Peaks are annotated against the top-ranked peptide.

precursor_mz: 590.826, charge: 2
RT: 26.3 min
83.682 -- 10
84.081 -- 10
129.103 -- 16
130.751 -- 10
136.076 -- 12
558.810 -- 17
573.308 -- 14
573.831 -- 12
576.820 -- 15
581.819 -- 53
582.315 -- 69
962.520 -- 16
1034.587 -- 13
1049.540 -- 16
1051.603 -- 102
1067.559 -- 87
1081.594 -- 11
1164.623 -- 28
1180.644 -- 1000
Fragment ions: 84.081 [K-17 immonium]; 136.076 [Y immonium]; 581.819 [parent-18(2+)]; 582.315 [parent-17(2+)]; 962.520 [b7]; 1034.587 [y8-17]; 1049.540 [b8]; 1051.603 [y8]; 1180.644 [parent]
Peptide: EQRTKYRSL (confidence 0.90)
Mods: none
Molecular formula: C50H85N17O16
Monoisotopic mass: 1179.6360 Da
From protein: Cerebellar degeneration-related protein 2 (CDR2, Q01850)
Protein's organism: Homo sapiens
Measured neutral mass: 1179.637 Da
Residues whose order the peaks leave open: Q2-R7

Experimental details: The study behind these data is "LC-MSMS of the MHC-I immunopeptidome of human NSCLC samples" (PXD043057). Taxon: Homo sapiens. Conditions of this sample: material: lung tumor tissue; clinical group: non-small cell lung carcinoma; extract: MHC class I immunoprecipitation (W6/32), eluted peptides. The samples were not digested with a protease. Instrument | orbitrap.